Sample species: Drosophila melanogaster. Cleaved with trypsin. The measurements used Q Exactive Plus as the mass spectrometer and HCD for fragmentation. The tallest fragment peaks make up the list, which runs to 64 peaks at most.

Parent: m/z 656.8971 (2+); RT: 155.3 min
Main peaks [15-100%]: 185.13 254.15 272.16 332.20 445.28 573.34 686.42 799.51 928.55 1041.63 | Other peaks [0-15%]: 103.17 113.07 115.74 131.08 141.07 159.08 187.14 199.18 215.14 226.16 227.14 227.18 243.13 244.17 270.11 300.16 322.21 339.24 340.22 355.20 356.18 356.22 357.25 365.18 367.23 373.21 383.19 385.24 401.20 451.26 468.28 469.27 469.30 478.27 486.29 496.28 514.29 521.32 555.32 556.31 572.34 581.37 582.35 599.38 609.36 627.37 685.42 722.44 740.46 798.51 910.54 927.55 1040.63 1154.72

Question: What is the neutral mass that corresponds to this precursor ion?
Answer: 1311.780 Da, calculated as (m/z − 1.00728) × 2.

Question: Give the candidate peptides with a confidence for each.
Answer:
1. GTILELLQLFR(+10.01) - 99%

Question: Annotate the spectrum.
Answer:
a2+ 131.08
b2-H2O+ 141.07
b2+ 159.08
y1+ 185.13
internal-TI-CO 187.14
internal-IL-CO 199.18
internal-TI 215.14
internal-IL 227.18
internal-LE 243.13
a3+ 244.17
b3-H2O+ 254.15
b3+ 272.16
y2+ 332.20
internal-ILE 356.22
a4+ 357.25
b4-H2O+ 367.23
b4+ 385.24
y3+ 445.28
internal-ILEL 469.30
a5+ 486.29
b5-H2O+ 496.28
b5+ 514.29
y8++ 521.32
y4-H2O+ 555.32
y4-NH3+ 556.31
y4+ 573.34
a6+ 599.38
b6-H2O+ 609.36
b6+ 627.37
y5+ 686.42
b7-H2O+ 722.44
b7+ 740.46
y6+ 799.51
y7-H2O+ 910.54
y7+ 928.55
y8+ 1041.63
y9+ 1154.72